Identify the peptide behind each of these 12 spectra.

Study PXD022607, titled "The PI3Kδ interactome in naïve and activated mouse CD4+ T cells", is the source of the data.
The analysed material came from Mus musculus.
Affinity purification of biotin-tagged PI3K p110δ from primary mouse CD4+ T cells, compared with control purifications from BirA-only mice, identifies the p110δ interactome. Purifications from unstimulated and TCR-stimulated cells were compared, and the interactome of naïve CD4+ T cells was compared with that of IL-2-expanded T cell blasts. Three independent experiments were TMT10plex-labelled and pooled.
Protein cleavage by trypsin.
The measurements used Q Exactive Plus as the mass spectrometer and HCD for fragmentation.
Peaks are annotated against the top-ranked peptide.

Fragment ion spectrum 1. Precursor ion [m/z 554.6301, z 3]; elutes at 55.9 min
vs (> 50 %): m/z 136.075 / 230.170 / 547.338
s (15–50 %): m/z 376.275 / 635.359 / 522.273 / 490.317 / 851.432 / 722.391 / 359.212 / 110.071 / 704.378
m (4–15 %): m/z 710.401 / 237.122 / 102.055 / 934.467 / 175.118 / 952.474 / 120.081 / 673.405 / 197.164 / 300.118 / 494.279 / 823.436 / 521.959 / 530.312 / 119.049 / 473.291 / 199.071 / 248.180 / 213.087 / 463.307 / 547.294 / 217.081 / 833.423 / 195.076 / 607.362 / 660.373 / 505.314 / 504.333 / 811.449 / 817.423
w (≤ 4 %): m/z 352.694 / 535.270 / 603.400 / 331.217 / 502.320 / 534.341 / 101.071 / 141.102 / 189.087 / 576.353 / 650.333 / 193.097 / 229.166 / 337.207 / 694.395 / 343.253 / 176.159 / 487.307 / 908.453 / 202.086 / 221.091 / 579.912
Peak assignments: immonium E at 102.055, immonium Y at 136.075, int SE-CO at 189.087, int YG-CO at 193.097, int SE-H2O at 199.071, int SE at 217.081, int YG at 221.091, intact tag at 230.170, a1 at 331.217, b1 at 359.212, y1 at 376.275, y2-NH3 at 473.291, y2 at 490.317, a2 at 494.279, b2 at 522.273, y3-NH3 at 530.312, y3 at 547.338, a3 at 607.362, b3 at 635.359, a4 at 694.395, b4-H2O at 704.378, y4 at 710.401, b4 at 722.391, y5 at 811.449, a5 at 823.436, b5-H2O at 833.423, b5 at 851.432, b6-H2O at 934.467, b6 at 952.474
Shortlist: {"[+229.1629]-EYLSETYGNK[+229.1629]": "99%"}
PTMs: a TMT 6/10/11-plex tag on the N-terminus and a TMT 6/10/11-plex tag on K10
Formula: C69[13C]8H118N14[15N]2O24
Theoretical neutral mass: 1660.8714 Da
Precursor mass error: -1.8 ppm
Bond coverage: 9 of 9

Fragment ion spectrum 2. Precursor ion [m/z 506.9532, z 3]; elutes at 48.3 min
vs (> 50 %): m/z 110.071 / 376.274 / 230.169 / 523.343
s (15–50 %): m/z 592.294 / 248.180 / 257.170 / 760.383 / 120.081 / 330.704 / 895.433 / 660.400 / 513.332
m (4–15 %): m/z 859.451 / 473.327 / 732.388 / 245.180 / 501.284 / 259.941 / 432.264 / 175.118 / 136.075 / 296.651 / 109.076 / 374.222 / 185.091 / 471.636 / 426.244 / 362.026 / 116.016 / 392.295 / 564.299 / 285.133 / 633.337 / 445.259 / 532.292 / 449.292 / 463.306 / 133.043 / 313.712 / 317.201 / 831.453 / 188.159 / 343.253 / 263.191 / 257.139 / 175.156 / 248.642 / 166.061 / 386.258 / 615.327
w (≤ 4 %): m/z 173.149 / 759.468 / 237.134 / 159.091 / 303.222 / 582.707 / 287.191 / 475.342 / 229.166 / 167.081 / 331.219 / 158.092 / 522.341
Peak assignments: immonium H at 110.071, immonium F at 120.081, immonium C(cam) at 133.043, intact tag at 230.169, int VH at 237.134, int HF-CO at 257.139, int HF at 285.133, a1 at 303.222, y3++ at 330.704, b1 at 331.219, y1 at 376.274, b2 at 432.264, y2 at 523.343, a3 at 564.299, b3 at 592.294, y3 at 660.400, a5 at 732.388, y4 at 759.468, b5 at 760.383, a6 at 831.453, b6 at 859.451
Shortlist: {"[+229.1629]-TTC[+57.0215]PAVHFK[+229.1629]": "99%"}
PTMs: a TMT 6/10/11-plex tag on the N-terminus, carbamidomethylation on C3 and a TMT 6/10/11-plex tag on K9
Formula: C63[13C]8H113N15[15N]2O17S
Theoretical neutral mass: 1517.8430 Da
Precursor mass error: -3.4 ppm
Bond coverage: 7 of 8

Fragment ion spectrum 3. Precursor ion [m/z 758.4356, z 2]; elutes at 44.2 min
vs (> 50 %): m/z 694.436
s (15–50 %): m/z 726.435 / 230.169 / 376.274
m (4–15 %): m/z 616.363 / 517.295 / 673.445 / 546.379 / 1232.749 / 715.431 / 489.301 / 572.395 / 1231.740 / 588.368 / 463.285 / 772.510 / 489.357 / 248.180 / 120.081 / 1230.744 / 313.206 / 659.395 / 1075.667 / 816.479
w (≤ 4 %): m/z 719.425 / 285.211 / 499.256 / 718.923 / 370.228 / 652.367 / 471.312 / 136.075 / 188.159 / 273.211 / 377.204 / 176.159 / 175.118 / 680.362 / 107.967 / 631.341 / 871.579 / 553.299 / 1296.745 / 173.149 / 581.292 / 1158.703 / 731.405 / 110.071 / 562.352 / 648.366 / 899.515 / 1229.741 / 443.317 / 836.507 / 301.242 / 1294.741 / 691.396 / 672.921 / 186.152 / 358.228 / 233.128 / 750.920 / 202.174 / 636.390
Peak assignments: immonium F at 120.081, intact tag at 230.169, b2-CH4SO at 370.228, y1 at 376.274, b1 at 377.204, y2 at 489.357, b3-CH4SO at 517.295, a3 at 553.299, y3-CH4SO at 572.395, b3 at 581.292, b4-CH4SO at 616.363, y3 at 636.390, a4 at 652.367, y4-CH4SO at 673.445, b4 at 680.362, b5-CH4SO at 715.431, y4-H2O at 719.425, precursor-CH4SO++ at 726.435, y5-CH4SO at 772.510, b6-CH4SO at 816.479, y5 at 836.507, y6-CH4SO at 871.579, y8-CH4SO at 1075.667
Shortlist: {"[+229.1629]-M[+15.9949]GFVVTM[+15.9949]LK[+229.1629]": "90%"}
PTMs: a TMT 6/10/11-plex tag on the N-terminus, oxidation on M1, oxidation on M7 and a TMT 6/10/11-plex tag on K9
Formula: C63[13C]8H120N12[15N]2O17S2
Theoretical neutral mass: 1514.8606 Da
Precursor mass error: -2.6 ppm
Bond coverage: 6 of 8

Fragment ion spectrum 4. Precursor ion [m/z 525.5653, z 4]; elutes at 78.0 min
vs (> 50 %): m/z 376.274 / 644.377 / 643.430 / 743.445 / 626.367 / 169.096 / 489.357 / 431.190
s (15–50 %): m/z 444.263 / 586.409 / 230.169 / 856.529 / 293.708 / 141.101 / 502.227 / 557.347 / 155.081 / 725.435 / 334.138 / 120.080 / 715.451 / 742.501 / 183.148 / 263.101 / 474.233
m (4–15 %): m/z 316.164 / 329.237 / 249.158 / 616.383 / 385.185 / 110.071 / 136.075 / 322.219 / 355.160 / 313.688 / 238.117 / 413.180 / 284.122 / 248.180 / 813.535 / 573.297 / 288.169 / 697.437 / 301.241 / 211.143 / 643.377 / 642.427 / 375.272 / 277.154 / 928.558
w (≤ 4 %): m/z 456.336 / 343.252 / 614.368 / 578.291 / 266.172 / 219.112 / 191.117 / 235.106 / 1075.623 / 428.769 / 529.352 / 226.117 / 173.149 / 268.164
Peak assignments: immonium F at 120.080, int PA-CO at 141.101, int GP at 155.081, int PA at 169.096, int LP-CO at 183.148, int AF-CO at 191.117, int LP at 211.143, int AF at 219.112, intact tag at 230.169, int FD-CO at 235.106, int FD at 263.101, int GPL at 268.164, y3++ at 293.708, a1 at 301.241, int PAF at 316.164, y4++ at 322.219, b1 at 329.237, int AFD at 334.138, y1 at 376.274, int PAFD at 431.190, b2 at 444.263, y2 at 489.357, int PAFDA at 502.227, a3 at 529.352, b3 at 557.347, y3 at 586.409, a4 at 616.383, b4-H2O at 626.367, y4 at 643.430, b4 at 644.377, a5 at 715.451, b5-H2O at 725.435, y5 at 742.501, b5 at 743.445, y6 at 813.535, b6 at 856.529, y7 at 928.558, y8 at 1075.623
Shortlist: {"[+229.1629]-VDLSVLPAFDAVGPLK[+229.1629]": "99%"}
PTMs: a TMT 6/10/11-plex tag on the N-terminus and a TMT 6/10/11-plex tag on K16
Formula: C93[13C]8H165N19[15N]2O26
Theoretical neutral mass: 2098.2444 Da
Precursor mass error: -5.8 ppm
Bond coverage: 14 of 15

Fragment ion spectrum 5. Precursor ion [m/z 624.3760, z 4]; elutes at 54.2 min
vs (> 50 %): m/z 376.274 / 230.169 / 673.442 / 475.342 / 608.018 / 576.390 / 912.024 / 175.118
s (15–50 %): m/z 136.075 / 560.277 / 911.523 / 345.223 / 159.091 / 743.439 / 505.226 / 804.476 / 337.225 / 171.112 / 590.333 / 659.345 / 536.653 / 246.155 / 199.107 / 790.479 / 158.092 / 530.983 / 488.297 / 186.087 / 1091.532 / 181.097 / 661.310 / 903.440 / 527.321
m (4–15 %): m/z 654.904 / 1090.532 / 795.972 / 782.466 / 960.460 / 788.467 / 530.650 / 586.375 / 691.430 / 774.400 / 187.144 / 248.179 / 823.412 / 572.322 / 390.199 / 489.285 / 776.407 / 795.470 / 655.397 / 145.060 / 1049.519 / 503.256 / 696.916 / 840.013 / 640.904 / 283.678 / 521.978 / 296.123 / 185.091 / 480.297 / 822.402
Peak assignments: intact tag at 230.169, y4++ at 337.225, y1 at 376.274, y2 at 475.342, b10+++ at 536.653, y3 at 576.390, b12+++ at 608.018, b7++ at 654.904, y4 at 673.442, b8-NH3++ at 696.916, y5 at 788.467, b10-H2O++ at 795.470, b10-H2O++ M+1 at 795.972, b10++ at 804.476, b12++ at 911.523, b12++ M+1 at 912.024
Shortlist: {"[+229.1629]-K[+229.1629]LERPPETPTVDPTVK[+229.1629]": "90%"}
PTMs: a TMT 6/10/11-plex tag on the N-terminus, a TMT 6/10/11-plex tag on K1 and a TMT 6/10/11-plex tag on K16
Formula: C104[13C]12H195N24[15N]3O32
Theoretical neutral mass: 2493.4775 Da
Precursor mass error: -1.0 ppm
Bond coverage: 7 of 15

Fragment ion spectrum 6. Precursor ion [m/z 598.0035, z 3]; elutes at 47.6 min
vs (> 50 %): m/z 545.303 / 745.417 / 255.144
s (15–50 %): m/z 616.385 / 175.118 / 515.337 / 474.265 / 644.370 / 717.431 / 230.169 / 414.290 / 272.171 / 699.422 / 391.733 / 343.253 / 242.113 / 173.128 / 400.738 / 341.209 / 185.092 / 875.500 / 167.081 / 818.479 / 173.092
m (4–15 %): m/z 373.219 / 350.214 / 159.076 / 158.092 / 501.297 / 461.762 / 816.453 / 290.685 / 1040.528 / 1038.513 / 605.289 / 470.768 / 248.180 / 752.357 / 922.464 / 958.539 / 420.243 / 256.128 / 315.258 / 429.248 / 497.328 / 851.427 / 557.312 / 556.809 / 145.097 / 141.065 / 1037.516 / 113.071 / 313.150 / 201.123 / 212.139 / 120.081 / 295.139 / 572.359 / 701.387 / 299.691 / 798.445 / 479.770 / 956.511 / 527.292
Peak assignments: int TG-H2O at 141.065, int AT-CO at 145.097, y1-NH3 at 158.092, int TG at 159.076, int AT at 173.092, int TV-CO at 173.128, y1 at 175.118, int TV at 201.123, intact tag at 230.169, y2-NH3 at 255.144, y2 at 272.171, a1 at 315.258, b1 at 343.253, y3 at 373.219, b2 at 414.290, y4 at 474.265, b3-H2O at 497.328, b3 at 515.337, y5-H2O at 527.292, y5 at 545.303, b4 at 616.385, y6 at 644.370, b5-H2O at 699.422, b5 at 717.431, y7 at 745.417, y8-H2O at 798.445, y8 at 816.453, b6 at 818.479, b7 at 875.500, y10-H2O at 956.511, b8-H2O at 958.539
Shortlist: {"[+229.1629]-IATTTTGTATVATTPR": "99%"}
PTMs: a TMT 6/10/11-plex tag on the N-terminus
Formula: C73[13C]4H135N20[15N]O27
Theoretical neutral mass: 1790.9941 Da
Precursor mass error: -3.0 ppm
Bond coverage: 15 of 15

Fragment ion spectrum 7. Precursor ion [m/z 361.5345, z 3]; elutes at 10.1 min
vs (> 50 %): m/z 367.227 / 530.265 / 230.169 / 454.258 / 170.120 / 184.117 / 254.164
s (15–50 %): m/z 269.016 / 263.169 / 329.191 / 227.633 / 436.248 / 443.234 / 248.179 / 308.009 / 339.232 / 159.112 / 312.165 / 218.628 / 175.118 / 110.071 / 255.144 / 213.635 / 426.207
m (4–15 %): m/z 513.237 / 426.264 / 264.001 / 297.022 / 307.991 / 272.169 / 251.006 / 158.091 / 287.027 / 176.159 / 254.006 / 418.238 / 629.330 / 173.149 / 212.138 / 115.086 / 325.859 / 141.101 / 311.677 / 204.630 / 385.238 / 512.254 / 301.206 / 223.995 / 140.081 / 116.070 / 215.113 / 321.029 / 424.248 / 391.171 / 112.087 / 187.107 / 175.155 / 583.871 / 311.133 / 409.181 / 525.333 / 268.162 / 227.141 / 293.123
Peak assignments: immonium H at 110.071, immonium R-NH3 at 112.087, y1-NH3 at 158.091, int SV-CO at 159.112, y1 at 175.118, b1++ at 184.117, int SV at 187.107, b2-H2O++ at 218.628, b2++ at 227.633, intact tag at 230.169, y2-NH3 at 255.144, b3-H2O++ at 268.162, y2 at 272.169, b4-H2O++ at 311.677, y3-NH3 at 312.165, y3 at 329.191, a1 at 339.232, b1 at 367.227, y4-NH3 at 426.207, a2 at 426.264, b2-H2O at 436.248, y4 at 443.234, b2 at 454.258, y5-H2O at 512.254, y5-NH3 at 513.237, a3 at 525.333, y5 at 530.265, y6 at 629.330
Shortlist: {"[+229.1629]-HSVSNGPR": "99%"}
PTMs: a TMT 6/10/11-plex tag on the N-terminus
Formula: C42[13C]4H76N15[15N]O14
Theoretical neutral mass: 1081.5831 Da
Precursor mass error: -1.4 ppm
Bond coverage: 7 of 7

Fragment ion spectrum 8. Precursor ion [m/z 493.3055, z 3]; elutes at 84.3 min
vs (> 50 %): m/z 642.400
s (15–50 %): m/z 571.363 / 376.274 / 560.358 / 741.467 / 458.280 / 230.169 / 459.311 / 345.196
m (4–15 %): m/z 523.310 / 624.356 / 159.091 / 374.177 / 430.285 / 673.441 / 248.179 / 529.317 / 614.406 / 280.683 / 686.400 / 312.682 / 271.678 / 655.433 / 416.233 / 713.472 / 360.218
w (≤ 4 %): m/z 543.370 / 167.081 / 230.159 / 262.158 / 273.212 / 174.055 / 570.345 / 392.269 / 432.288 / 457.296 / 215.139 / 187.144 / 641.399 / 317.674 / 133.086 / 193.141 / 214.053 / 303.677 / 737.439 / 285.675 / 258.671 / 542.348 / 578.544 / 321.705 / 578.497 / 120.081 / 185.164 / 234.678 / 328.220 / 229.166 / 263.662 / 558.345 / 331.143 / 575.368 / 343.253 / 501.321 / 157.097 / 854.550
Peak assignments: int LT-CO at 187.144, int LT at 215.139, y2-CH4SO++ at 230.159, intact tag at 230.169, y2++ at 262.158, y3-CH4SO++ at 280.683, y3-H2O++ at 303.677, y3++ at 312.682, b1 at 345.196, y4-H2O++ at 360.218, y1 at 376.274, a2 at 430.285, b2 at 458.280, y2-CH4SO at 459.311, y2 at 523.310, a3 at 543.370, y3-CH4SO at 560.358, b3 at 571.363, a4 at 614.406, y3 at 624.356, b4 at 642.400, y4-CH4SO at 673.441, a5 at 713.472, y4 at 737.439, b5 at 741.467, b6 at 854.550
Shortlist: {"[+229.1629]-DILAVLTM[+15.9949]K[+229.1629]": "99%"}
PTMs: a TMT 6/10/11-plex tag on the N-terminus, oxidation on M8 and a TMT 6/10/11-plex tag on K9
Formula: C61[13C]8H122N12[15N]2O18S
Theoretical neutral mass: 1476.8991 Da
Precursor mass error: -3.0 ppm
Bond coverage: 8 of 8

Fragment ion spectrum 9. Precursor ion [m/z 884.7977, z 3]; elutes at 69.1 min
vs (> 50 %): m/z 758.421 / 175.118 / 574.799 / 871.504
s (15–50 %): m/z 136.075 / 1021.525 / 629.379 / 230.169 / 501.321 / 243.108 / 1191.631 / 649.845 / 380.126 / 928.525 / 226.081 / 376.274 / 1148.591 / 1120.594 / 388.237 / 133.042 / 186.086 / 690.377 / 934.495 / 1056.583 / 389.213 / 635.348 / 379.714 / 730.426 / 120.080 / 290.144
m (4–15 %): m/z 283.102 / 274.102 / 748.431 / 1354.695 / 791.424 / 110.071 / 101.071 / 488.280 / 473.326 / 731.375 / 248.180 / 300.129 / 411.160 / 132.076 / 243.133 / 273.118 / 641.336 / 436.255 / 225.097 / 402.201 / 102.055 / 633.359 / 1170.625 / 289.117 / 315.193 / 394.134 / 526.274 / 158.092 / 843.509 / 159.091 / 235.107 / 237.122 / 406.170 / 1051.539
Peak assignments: immonium Q at 101.071, immonium E at 102.055, immonium F at 120.080, immonium Y at 136.075, y1-NH3 at 158.092, y1 at 175.118, int GQ at 186.086, intact tag at 230.169, int YA at 235.107, int QN at 243.108, int EL at 243.133, y2-NH3 at 273.118, int SGE at 274.102, y2 at 290.144, int GQN at 300.129, b2 at 388.237, y3 at 389.213, int NQY at 406.170, a3 at 473.326, y4 at 488.280, b3 at 501.321, b4 at 629.379, y5 at 635.348, y6-H2O at 730.426, y6 at 748.431, b5 at 758.421, a6 at 843.509, b6 at 871.504, b7 at 928.525, y8 at 934.495, y9 at 1021.525, b8 at 1056.583, y10 at 1120.594, b9 at 1170.625, y11 at 1191.631, y12 at 1354.695
Shortlist: {"[+229.1629]-GTIQELGQNQYAVSGEIFVVDR": "99%"}
PTMs: a TMT 6/10/11-plex tag on the N-terminus
Formula: C114[13C]4H187N30[15N]O38
Theoretical neutral mass: 2651.3758 Da
Precursor mass error: -1.7 ppm
Bond coverage: 19 of 21

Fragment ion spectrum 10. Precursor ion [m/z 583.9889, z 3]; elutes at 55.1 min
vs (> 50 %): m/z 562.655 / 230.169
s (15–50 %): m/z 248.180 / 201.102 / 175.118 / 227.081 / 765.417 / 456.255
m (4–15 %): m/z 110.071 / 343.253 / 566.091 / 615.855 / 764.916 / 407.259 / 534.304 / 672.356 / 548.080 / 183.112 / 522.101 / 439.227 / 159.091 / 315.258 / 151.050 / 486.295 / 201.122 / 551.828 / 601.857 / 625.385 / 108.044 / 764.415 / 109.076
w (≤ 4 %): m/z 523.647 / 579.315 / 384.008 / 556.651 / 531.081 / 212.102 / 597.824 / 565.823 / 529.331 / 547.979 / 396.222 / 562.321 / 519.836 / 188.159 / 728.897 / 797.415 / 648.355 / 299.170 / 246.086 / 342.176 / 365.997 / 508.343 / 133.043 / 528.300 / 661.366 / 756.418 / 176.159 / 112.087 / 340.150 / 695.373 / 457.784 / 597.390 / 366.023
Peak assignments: immonium R-NH3 at 112.087, immonium C(cam) at 133.043, immonium W at 159.091, y1 at 175.118, intact tag at 230.169, a1 at 315.258, y3-NH3 at 342.176, b1 at 343.253, y5++ at 407.259, y4-NH3 at 439.227, y4 at 456.255, y6++ at 457.784, b2 at 529.331, precursor-CH4SO+++ at 562.655, a3 at 661.366
Shortlist: {"[+229.1629]-LWC[+57.0215]M[+15.9949]TK[+229.1629]PPSR": "99%"}
PTMs: a TMT 6/10/11-plex tag on the N-terminus, carbamidomethylation on C3, oxidation on M4 and a TMT 6/10/11-plex tag on K6
Formula: C72[13C]8H130N18[15N]2O19S2
Theoretical neutral mass: 1748.9472 Da
Precursor mass error: -1.3 ppm
Bond coverage: 6 of 9

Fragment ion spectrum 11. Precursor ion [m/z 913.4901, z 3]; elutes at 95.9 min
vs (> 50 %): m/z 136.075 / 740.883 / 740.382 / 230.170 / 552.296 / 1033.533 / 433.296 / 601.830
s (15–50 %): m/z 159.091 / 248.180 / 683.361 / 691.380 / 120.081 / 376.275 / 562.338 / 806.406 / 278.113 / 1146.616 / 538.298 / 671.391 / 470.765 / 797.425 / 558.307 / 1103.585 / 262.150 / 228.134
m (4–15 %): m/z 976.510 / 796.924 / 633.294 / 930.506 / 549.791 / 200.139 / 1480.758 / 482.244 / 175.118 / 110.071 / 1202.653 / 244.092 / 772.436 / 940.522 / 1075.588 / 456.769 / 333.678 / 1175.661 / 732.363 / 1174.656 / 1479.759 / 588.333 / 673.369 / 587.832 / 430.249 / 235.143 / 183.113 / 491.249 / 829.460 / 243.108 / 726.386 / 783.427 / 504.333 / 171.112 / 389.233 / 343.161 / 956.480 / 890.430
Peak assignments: immonium F at 120.081, immonium Y at 136.075, int IG at 171.112, int NI-CO at 200.139, int NI at 228.134, intact tag at 230.170, int YN at 278.113, int GGLD at 343.161, y1 at 376.275, b4++ at 389.233, y2 at 433.296, b5++ at 470.765, b6++ at 552.296, y3 at 562.338, b7++ at 601.830, y4-H2O at 673.369, b8++ at 683.361, y4 at 691.380, b9++ at 740.382, b9++ M+1 at 740.883, b10++ at 796.924, b10++ M+1 at 797.425, y5 at 806.406, b5 at 940.522, y7 at 976.510, y8 at 1033.533, a6 at 1075.588, b6 at 1103.585, y9 at 1146.616, a7 at 1174.656, a7 M+1 at 1175.661, b7 at 1202.653, b9 at 1479.759, b9 M+1 at 1480.758
Shortlist: {"[+229.1629]-RFFPYYVYNIIGGLDEEGK[+229.1629]": "99%"}
PTMs: a TMT 6/10/11-plex tag on the N-terminus and a TMT 6/10/11-plex tag on K19
Formula: C125[13C]8H194N26[15N]2O34
Theoretical neutral mass: 2737.4521 Da
Precursor mass error: -1.3 ppm
Bond coverage: 14 of 18

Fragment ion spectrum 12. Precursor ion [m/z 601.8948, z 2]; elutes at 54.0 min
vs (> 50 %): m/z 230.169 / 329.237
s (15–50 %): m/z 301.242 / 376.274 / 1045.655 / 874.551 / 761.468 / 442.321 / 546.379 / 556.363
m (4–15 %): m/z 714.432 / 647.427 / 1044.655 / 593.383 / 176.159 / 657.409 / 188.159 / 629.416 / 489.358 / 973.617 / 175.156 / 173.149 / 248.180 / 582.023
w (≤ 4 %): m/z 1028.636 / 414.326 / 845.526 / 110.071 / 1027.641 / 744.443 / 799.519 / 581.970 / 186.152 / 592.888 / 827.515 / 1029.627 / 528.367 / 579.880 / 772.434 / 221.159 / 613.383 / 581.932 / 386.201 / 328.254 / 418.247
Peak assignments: intact tag at 230.169, a1 at 301.242, b1 at 329.237, y1 at 376.274, int INTG at 386.201, a2 at 414.326, b2 at 442.321, y2 at 489.358, a3 at 528.367, y3 at 546.379, b3 at 556.363, precursor-H2O++ at 592.888, precursor-NH3++ at 593.383, y4-H2O at 629.416, y4 at 647.427, b4 at 657.409, b5 at 714.432, y5-NH3 at 744.443, y5 at 761.468, a6 at 799.519, b6 at 827.515, y6 at 874.551
Shortlist: {"[+229.1629]-VINTGIK[+229.1629]": "99%"}
PTMs: a TMT 6/10/11-plex tag on the N-terminus and a TMT 6/10/11-plex tag on K7
Formula: C49[13C]8H101N11[15N]2O14
Theoretical neutral mass: 1201.7800 Da
Precursor mass error: -4.1 ppm
Bond coverage: 6 of 6